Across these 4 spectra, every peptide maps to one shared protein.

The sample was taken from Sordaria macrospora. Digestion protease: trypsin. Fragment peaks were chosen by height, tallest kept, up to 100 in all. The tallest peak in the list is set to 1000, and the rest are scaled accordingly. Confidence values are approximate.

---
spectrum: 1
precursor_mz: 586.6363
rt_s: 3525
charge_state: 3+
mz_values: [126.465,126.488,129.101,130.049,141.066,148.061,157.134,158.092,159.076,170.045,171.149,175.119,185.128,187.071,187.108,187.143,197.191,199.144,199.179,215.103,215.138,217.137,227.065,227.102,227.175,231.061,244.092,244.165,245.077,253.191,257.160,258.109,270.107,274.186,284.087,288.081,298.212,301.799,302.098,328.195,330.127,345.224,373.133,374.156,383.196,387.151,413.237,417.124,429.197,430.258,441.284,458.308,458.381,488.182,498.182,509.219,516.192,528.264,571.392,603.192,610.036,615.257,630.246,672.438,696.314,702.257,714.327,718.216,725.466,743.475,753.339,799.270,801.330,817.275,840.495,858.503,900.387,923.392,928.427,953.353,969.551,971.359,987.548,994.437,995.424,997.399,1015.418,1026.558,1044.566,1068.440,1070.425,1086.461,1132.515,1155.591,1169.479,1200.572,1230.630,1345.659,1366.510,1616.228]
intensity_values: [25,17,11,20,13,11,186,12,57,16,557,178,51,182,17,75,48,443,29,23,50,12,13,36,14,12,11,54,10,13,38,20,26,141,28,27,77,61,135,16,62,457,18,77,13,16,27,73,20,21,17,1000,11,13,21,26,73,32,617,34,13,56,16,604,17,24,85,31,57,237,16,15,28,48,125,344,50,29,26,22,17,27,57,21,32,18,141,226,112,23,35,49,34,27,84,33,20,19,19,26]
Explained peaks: y1 at 175.119; y2 at 274.186; y3 at 345.224; y4 at 458.308; y5 at 571.392; y6 at 672.438; y7 at 743.475; y8 at 858.503; y9 at 987.548; y10 at 1044.566; y12 at 1230.630; y13 at 1345.659; b2 at 199.144; b3 at 298.212; b4 at 413.237; b5 at 528.264; b7 at 714.327; b9 at 900.387; b10 at 1015.418; b11 at 1086.461; y1-NH3 at 158.092; y2-NH3 at 257.160; y3-NH3 at 328.195; y4-NH3 at 441.284; y7-H2O at 725.466; y8-H2O at 840.495; y10-H2O at 1026.558; y11-H2O at 1155.591; b7-H2O at 696.314; b8-H2O at 753.339; b11-H2O at 1068.440; a2 at 171.149; internal LA-CO at 157.134; internal GE-CO at 159.076; internal LA at 185.128; internal GE at 187.071; internal VD-CO at 187.108; internal TL-CO at 187.143; internal LL-CO at 199.179; internal VD at 215.103; internal TL at 215.138; internal ED-H2O at 227.065; internal LL at 227.175; internal DD at 231.061; internal GEG at 244.092; internal ED at 245.077; internal DGE-H2O at 284.087; internal DDG at 288.081; internal DGE at 302.098; internal VDD at 330.127; internal GEGE at 373.133; internal VDDG at 387.151; internal DDGE at 417.124; internal VVDD at 429.197
Proposed peptide: VVVDDGEGEDATLLAVR
Match confidence: 99%

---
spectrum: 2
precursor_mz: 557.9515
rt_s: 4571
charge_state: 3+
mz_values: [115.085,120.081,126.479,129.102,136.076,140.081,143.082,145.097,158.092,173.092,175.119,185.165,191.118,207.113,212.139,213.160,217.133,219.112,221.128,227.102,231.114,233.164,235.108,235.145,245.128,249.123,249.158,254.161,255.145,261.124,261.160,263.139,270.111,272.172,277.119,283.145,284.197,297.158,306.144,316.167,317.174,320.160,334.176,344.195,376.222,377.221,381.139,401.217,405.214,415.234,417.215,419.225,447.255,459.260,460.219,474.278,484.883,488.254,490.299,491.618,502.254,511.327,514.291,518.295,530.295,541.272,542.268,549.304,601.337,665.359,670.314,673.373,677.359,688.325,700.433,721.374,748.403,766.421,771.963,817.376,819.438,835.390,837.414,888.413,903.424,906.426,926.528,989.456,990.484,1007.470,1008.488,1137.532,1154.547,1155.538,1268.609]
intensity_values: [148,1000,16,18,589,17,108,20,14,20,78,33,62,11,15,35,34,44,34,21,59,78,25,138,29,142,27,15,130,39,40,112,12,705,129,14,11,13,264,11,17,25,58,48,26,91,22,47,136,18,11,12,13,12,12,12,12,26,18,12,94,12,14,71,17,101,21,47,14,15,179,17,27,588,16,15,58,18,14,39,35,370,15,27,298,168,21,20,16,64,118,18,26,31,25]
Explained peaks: y1 at 175.119; y2 at 272.172; y3 at 401.217; y4 at 502.254; y6 at 688.325; y7 at 835.390; y8 at 906.426; y9 at 1007.470; y10 at 1154.547; b2 at 143.082; b3 at 306.144; b4 at 405.214; b5 at 518.295; b6 at 665.359; b7 at 766.421; y1-NH3 at 158.092; y2-H2O at 254.161; y2-NH3 at 255.145; y5-H2O at 541.272; y6-H2O at 670.314; y7-H2O at 817.376; y8-H2O at 888.413; y9-H2O at 989.456; y10-NH3 at 1137.532; b7-H2O at 748.403; b8-H2O at 819.438; a2 at 115.085; a4 at 377.221; a5 at 490.299; internal TA-CO at 145.097; internal TA at 173.092; internal VL-CO at 185.165; internal AF-CO at 191.118; internal AY-CO at 207.113; internal VL at 213.160; internal AF at 219.112; internal FT-CO at 221.128; internal EP at 227.102; internal FT-H2O at 231.114; internal LF-CO at 233.164; internal AY at 235.108; internal YV-CO at 235.145; internal FT at 249.123; internal LF at 261.160; internal YV at 263.139; internal FE at 277.119; internal FTA at 320.160; internal AYV at 334.176; internal YVL at 376.222; F immonium at 120.081; Y immonium at 136.076
Proposed peptide: AAYVLFTAFEGTEPR
Match confidence: 99%

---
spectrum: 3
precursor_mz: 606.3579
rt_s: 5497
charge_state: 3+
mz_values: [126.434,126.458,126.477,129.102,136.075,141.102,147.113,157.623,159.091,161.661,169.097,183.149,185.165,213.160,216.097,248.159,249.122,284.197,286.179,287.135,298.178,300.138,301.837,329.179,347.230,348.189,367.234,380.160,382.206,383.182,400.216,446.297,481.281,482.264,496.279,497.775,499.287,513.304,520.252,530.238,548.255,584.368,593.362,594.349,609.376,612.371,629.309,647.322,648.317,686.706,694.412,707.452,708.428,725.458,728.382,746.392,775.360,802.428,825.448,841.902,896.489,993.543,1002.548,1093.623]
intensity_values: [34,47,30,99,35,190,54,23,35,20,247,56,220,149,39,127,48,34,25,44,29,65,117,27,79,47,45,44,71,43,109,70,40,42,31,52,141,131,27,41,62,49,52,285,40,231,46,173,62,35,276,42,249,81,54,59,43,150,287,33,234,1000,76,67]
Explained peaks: y1 at 147.113; y2 at 248.159; y3 at 347.230; y4 at 446.297; y5 at 593.362; y6 at 694.412; y7 at 825.448; y8 at 896.489; y9 at 993.543; b2 at 213.160; b6 at 612.371; b7 at 725.458; y1-H2O at 129.102; y11-H2O^2 at 594.349; b7-NH3 at 708.428; a2 at 185.165; internal PA-CO at 141.102; internal PA at 169.097; internal NT at 216.097; internal TF at 249.122; internal AIV at 284.197; internal NTA at 287.135; internal PAM at 300.138; internal LNT at 329.179; internal TFV at 348.189; internal MTF at 380.160; internal LNTA at 400.216; internal PAMTF at 548.255; internal PAMTFV at 647.322
Proposed peptide: VILNTAIVPAMTFVVTK
Match confidence: 99%

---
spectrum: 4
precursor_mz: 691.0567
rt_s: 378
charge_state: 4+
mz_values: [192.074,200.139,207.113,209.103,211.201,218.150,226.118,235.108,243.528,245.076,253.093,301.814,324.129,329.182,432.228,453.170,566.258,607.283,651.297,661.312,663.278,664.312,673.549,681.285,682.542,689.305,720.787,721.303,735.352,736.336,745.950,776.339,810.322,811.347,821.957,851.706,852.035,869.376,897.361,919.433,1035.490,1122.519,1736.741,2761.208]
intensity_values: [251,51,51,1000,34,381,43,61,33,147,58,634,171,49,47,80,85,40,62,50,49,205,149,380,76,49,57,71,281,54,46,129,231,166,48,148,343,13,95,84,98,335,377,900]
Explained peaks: y2 at 218.150; y6 at 664.312; y7 at 735.352; y8^2 at 432.228; y10 at 1035.490; y11 at 1122.519; y13^2 at 661.312; y17 at 1736.741; y19^3 at 651.297; y24^3 at 851.706; b2 at 209.103; b3 at 324.129; b4 at 453.170; b5 at 566.258; b6 at 681.285; b7 at 810.322; b8 at 897.361; b12^2 at 663.278; b13^2 at 720.787; y2-H2O at 200.139; y3-H2O at 329.182; b15-H2O^2 at 811.347; prec at 2761.208; internal DE at 245.076; internal HD at 253.093; y24^3 isotope at 852.035
Proposed peptide: AHDELDESKDANDAQSGDKASTEEAK
Match confidence: 99%

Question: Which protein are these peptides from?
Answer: RanBD1 domain-containing protein (SMACR_01674, A0A8S9A463).

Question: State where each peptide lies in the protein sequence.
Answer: AHDELDESKDANDAQSGDKASTEEAK (89-114), VVVDDGEGEDATLLAVR (352-368), VILNTAIVPAMTFVVTK (445-461), AAYVLFTAFEGTEPR (465-479).

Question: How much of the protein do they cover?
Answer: 15% of the sequence (75 out of 507 residues).